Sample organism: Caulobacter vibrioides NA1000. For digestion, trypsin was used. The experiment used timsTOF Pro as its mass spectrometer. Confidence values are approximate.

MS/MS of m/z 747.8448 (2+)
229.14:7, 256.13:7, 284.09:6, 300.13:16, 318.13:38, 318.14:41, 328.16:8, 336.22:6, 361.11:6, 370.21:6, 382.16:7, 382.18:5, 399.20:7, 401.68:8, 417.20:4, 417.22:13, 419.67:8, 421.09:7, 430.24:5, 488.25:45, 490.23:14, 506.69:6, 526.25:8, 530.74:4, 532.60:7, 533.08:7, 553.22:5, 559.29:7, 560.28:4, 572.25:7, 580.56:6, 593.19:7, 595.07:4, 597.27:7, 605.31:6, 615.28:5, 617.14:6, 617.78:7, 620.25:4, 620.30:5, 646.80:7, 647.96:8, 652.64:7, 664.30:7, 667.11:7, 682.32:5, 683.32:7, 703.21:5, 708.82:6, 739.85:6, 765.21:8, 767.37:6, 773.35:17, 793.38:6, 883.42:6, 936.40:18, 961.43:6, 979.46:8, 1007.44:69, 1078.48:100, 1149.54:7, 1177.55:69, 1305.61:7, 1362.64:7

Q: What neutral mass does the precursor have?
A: It is 1493.675 Da, since (m/z − 1.00728) × 2 gives that value.

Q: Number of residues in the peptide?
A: It has 14 residues.

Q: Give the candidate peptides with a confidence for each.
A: DVSREDAYAAVQGN - almost certain

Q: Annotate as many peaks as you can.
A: 1078.48: b10, 1177.55: b11, 1007.44: b9, 488.25: y5, 318.14: y3, 936.40: b8, 773.35: b7, 300.13: y3-H2O, 417.22: y4, 979.46: a9, 1305.61: b12, 559.29: y6, 399.20: y4-H2O, 597.27: y11++, 1362.64: b13, 370.21: int. AAVQ, 793.38: y8, 530.74: b10-H2O++

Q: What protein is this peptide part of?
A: Adenylosuccinate lyase (CCNA_02572, A0A0H3CCG5), residues 368 to 381.

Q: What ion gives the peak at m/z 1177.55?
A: That peak, m/z 1177.55, is b11: the first 11 residues (DVSREDAYAAV), charge 1+.

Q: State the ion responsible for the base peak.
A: Assignment for m/z 1078.48: b10, i.e. the first 10 residues (DVSREDAYAA), charge 1+.